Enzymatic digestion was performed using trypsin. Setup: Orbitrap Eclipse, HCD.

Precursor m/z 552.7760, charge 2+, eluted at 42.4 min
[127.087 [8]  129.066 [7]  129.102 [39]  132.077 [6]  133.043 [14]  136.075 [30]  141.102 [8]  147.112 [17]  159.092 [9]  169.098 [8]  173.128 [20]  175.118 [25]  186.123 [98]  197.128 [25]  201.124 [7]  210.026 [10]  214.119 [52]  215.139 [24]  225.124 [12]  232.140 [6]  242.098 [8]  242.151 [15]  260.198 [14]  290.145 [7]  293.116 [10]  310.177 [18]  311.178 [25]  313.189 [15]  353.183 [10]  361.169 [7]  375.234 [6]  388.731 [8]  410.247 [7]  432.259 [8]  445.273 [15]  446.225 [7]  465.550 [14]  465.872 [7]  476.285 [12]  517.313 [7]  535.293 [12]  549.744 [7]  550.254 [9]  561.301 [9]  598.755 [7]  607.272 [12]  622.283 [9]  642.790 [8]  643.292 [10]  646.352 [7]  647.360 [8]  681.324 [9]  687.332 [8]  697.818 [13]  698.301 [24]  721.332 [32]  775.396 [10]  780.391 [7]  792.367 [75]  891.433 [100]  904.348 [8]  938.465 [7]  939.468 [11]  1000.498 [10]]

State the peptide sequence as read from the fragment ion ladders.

The precursor is at m/z 552.7760, its charge is 2+, and its neutral mass is 1103.537 Da.

Start at 19.018 (water plus a proton) and follow the y series from the C-terminus:
y1 175.118: +156.100 = R
y2 232.140: +57.022 = G
y4 432.259: +200.119 = a gap (could be L/I + S, or T + V, in either order)
y5 561.301: +129.042 = E
y6 721.332: +160.031 = C(+57.02)
y7 792.367: +71.035 = A
y8 891.433: +99.066 = V
Gap from the last y ion to MH+: 213.11 = a gap (could be G + R, or N + V, in either order)

b ions read from the N-terminal end; the starting point is a proton (1.007):
b2 214.119: +213.112 = a gap (could be G + R, or N + V, in either order)
b3 313.189: +99.070 = V

Combined: [gap 213.112]VAC[Carbamidomethyl]E[gap 200.119]GR. These steps give only the mass of each gap.

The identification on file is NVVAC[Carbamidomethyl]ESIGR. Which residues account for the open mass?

The gap of 213.112 is NV, calculated 213.111.
The gap of 200.119 is SI, calculated 200.116.
The peptide's calculated mass is 1103.539 Da.

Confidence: near certain, 99%
Marked peaks: {"y(1)": 175.12, "y(2)": 232.14, "y(4)": 432.26, "y(5)": 561.30, "y(6)": 721.33, "y(6)++": 361.17, "y(7)": 792.37, "y(8)": 891.43, "y(8)++": 446.23, "b(2)": 214.12, "b(3)": 313.19, "a(2)": 186.12, "SI-CO internal": 173.13, "SI internal": 201.12, "imm(C(cam))": 133.04}